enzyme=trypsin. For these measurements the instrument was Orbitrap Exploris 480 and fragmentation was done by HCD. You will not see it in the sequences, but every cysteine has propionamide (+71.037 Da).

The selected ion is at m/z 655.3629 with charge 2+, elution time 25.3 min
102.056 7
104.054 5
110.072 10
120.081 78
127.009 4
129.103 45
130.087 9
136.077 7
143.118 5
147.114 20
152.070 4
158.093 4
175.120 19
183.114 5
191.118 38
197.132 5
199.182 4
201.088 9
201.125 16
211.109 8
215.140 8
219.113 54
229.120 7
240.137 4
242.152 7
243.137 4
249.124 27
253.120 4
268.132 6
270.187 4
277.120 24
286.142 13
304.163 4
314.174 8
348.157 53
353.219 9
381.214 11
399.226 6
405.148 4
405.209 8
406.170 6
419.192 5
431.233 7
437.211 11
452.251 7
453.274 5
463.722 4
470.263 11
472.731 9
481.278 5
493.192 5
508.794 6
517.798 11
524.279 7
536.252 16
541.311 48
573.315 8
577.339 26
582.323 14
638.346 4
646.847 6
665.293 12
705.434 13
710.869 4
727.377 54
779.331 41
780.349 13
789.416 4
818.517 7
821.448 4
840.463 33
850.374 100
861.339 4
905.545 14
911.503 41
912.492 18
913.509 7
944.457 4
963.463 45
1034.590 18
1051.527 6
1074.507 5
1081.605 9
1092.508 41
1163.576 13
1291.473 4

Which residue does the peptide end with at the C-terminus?
R (arginine).

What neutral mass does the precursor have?
1308.711 Da; that is (m/z − 1.00728) times 2.

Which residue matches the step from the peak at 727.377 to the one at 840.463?
That is a gap of 113.086, so it matches leucine or isoleucine (L/I) (residue mass 113.084).

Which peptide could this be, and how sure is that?
EVGLAIGEPPATR - 99%

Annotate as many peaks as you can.
a1: 102.056
y1-17: 158.093
y1: 175.120
a2: 201.125
b2-18: 211.109
b2: 229.120
int. GLA: 242.152
b3-18: 268.132
b3: 286.142
b4-18: 381.214
b4: 399.226
b5-18: 452.251
b5: 470.263
y5: 541.311
y12-17^2+: 582.323
prec-17^2+: 646.847
y7: 727.377
y8: 840.463
y9: 911.503
y11: 1081.605
Another precursor seems to contribute: FAEIANEMTER (2+), giving b2 219.113, y2 304.163, b3 348.157, y3 405.209, y4 536.252, y5 665.293, y7 850.374, y8 963.463, y9 1092.508